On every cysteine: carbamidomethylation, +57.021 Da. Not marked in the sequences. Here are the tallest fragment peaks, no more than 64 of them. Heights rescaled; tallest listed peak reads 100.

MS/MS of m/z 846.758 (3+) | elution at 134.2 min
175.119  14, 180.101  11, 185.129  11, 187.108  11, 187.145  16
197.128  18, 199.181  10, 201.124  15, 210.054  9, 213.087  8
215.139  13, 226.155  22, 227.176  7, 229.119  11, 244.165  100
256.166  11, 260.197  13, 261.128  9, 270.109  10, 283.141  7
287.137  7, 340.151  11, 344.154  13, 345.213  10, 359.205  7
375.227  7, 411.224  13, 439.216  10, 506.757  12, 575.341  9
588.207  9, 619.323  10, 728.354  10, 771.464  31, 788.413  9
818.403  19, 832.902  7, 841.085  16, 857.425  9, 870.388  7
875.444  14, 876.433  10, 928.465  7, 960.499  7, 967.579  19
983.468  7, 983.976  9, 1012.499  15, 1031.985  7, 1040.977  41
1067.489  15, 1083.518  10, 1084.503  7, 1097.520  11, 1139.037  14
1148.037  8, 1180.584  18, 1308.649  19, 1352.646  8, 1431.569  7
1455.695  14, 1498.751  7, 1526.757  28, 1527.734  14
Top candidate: [-17.0265]-QLDVEDVREIQFAHSSQDLTPK
How sure: 99%
Other candidates: none close
PTMs: cyclisation to pyroglutamate on the N-terminus | Chemical formula: C110H172N30O39 | Calculated mass: 2537.2398 Da | Explained intensity: 60% | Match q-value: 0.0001 | Neutral mass: 2537.252 Da
Peaks accounted for:
244.165,y_2
1040.977,b_18^2+
1526.757,b_13
226.155,y_2-H2O
1308.649,b_11
197.128,a_2
1180.584,b_10
187.145,LT-CO internal
841.085,parent-NH3^3+
201.124,LD-CO internal
1067.489,b_9
1012.499,y_9
875.444,y_8
1139.037,b_20-H2O^2+
1455.695,b_12
215.139,LT internal
411.224,a_4
506.757,y_9^2+
229.119,LD internal
1097.520,b_19^2+
340.151,b_3
728.354,b_12^2+
345.213,y_3
439.216,b_4
983.976,b_17^2+ iso1
857.425,y_8-H2O
788.413,y_7
1148.037,b_20^2+
1498.751,a_13
1031.985,b_18-H2O^2+
983.468,b_17^2+

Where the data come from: Species in the dataset: Caenorhabditis elegans and Homo sapiens. enzyme=trypsin. Run on Q Exactive HF, fragmented with HCD.